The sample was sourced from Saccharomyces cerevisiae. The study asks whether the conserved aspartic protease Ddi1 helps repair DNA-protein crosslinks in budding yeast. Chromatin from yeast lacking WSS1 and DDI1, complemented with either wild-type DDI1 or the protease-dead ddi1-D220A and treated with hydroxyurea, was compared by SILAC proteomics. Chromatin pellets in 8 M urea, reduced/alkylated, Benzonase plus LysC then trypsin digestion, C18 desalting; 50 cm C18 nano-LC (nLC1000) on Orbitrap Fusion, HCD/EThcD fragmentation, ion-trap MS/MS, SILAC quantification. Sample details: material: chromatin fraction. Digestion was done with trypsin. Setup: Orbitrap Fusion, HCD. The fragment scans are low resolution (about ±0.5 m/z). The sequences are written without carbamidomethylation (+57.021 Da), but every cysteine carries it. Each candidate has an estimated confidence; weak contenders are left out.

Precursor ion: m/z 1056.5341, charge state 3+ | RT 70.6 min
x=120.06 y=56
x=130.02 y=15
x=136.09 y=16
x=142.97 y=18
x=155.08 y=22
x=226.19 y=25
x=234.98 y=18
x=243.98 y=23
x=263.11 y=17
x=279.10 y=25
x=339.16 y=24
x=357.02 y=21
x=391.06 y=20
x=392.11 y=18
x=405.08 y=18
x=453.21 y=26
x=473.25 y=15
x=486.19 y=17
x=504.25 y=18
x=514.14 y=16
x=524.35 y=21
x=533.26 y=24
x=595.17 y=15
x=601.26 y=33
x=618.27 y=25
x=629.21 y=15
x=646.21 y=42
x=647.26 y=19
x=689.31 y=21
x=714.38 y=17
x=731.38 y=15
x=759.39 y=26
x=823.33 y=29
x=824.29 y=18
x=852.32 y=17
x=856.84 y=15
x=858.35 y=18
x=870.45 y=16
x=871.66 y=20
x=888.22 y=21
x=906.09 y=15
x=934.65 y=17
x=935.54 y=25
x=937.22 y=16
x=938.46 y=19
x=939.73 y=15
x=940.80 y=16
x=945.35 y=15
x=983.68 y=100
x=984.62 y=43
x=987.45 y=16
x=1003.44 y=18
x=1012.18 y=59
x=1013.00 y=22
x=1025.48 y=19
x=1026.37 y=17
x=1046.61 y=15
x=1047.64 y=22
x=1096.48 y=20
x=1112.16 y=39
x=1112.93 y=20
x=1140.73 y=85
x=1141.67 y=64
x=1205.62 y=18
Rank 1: AAFDQLLEGLSGPPLHVYYASDGGNAANLAK(+8.01)
Probability correct: 0.99
Theoretical neutral mass: 3166.5815 Da | Precursor error: -0.3 ppm | Bond coverage: 19 of 30 | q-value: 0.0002 | Source protein: Sulfite reductase [NADPH] subunit beta (MET5, P47169)
Fragment assignments: 120.06 is imm. F | 136.09 is imm. Y | 142.97 is b2 | 155.08 is y1 | 226.19 is y2 | 339.16 is y3 | 405.08 is b4 | 453.21 is y4 | 524.35 is y5 | 533.26 is b5 | 595.17 is y6 | 629.21 is b6-17 | 646.21 is b6 | 647.26 is b6 M+1 | 731.38 is a7 | 759.39 is b7 | 823.33 is y9 | 824.29 is y9 M+1 | 870.45 is b8-18 | 888.22 is b8 | 938.46 is y10 | 945.35 is b9 | 983.68 is y19^2+ | 1012.18 is y20^2+ | 1025.48 is y11 | 1096.48 is y12 | 1112.16 is y22^2+ | 1140.73 is y23^2+